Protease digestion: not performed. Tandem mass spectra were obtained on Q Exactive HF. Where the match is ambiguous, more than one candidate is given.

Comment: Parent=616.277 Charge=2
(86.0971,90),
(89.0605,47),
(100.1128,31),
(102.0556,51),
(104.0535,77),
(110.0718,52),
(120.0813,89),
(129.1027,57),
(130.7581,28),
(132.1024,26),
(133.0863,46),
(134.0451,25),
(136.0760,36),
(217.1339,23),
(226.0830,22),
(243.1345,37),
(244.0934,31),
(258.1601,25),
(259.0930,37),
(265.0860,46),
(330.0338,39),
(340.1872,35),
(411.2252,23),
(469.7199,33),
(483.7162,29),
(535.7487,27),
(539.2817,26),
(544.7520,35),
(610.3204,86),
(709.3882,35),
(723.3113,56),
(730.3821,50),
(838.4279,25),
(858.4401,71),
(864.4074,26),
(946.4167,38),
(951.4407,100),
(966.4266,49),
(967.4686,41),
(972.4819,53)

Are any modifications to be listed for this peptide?
No, none to report.

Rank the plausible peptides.
PEIAQAVEEMD
ID confidence: confident, 99%

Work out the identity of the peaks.
86.0971 Imm-L/I
102.0556 Imm-E
104.0535 Imm-M
134.0451 y1
265.0860 y2
340.1872 b3
411.2252 b4
539.2817 b5
610.3204 b6
709.3882 b7
838.4279 b8
967.4686 b9

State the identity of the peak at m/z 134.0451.
Identity of m/z 134.0451: y1 - the last residue (D), charge 1+.